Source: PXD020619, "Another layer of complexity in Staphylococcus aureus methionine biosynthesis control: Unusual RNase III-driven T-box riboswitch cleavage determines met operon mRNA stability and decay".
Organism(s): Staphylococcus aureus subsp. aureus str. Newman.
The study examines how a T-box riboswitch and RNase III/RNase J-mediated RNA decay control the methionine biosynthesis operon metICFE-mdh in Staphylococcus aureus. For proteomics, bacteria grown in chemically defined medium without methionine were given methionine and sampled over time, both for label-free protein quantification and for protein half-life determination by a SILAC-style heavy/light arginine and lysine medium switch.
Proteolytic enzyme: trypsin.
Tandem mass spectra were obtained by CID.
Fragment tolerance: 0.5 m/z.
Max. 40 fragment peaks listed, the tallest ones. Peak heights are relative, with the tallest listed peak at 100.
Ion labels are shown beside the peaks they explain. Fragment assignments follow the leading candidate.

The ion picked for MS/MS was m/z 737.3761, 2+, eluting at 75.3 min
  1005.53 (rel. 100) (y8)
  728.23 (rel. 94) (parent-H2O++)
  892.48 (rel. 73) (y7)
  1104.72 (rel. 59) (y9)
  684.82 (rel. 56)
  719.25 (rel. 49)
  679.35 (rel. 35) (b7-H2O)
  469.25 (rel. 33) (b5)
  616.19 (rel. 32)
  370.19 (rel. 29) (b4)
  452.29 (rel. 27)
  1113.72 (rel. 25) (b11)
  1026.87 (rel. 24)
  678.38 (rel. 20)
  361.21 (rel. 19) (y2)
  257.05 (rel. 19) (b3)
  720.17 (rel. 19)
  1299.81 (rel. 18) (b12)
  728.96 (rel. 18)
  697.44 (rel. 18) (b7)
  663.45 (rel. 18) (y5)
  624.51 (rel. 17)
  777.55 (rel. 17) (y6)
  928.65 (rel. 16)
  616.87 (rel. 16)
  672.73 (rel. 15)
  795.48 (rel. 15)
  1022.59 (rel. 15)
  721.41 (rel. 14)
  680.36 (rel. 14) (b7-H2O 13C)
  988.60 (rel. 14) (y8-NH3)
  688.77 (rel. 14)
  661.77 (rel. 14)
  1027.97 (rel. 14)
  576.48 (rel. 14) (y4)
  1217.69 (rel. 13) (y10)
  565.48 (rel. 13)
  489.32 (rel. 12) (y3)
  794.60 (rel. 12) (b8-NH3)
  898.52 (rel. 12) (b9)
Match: (cam)-AGAIVIDNSSQWR, probability 0.70